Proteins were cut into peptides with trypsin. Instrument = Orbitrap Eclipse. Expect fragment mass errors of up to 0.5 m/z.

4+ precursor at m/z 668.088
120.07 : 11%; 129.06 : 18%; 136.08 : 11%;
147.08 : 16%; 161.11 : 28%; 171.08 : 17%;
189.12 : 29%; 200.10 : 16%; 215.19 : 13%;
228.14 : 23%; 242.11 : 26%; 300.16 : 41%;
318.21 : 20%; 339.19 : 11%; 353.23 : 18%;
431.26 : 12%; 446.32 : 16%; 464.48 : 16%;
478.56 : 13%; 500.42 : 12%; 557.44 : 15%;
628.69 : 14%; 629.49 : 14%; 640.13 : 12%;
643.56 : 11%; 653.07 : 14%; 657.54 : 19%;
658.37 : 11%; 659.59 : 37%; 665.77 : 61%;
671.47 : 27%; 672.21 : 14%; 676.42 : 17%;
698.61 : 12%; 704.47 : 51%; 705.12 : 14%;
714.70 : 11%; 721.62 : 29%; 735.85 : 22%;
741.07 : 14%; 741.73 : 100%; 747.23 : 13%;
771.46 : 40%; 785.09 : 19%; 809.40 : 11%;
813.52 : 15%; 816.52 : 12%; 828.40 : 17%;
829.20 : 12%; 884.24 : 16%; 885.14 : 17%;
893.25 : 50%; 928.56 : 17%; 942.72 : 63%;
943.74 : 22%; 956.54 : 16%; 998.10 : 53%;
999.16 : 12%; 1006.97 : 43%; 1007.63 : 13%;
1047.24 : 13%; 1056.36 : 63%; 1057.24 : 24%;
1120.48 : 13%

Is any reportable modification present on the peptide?
Modifications to report: none.

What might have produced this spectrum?
1) TSELQVQVEDVKAEATQHTEGLEK - 99%

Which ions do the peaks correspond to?
129.06  y1-H2O
147.08  y1
161.11  a2
171.08  b2-H2O
189.12  b2
300.16  b3-H2O
318.21  b3
431.26  b4
446.32  y4
557.44  y10++ or y5-H2O
657.54  y12++
676.42  y6
704.47  y19+++
714.70  b13++
721.62  y13++
747.23  y20+++
813.52  y7
828.40  y15++
893.25  y16++
942.72  y17++
1006.97  y18++
1056.36  y19++
1120.48  y20++

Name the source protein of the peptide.
Uncharacterized protein (TGME49_239300, S8GG84), residues 722 to 745.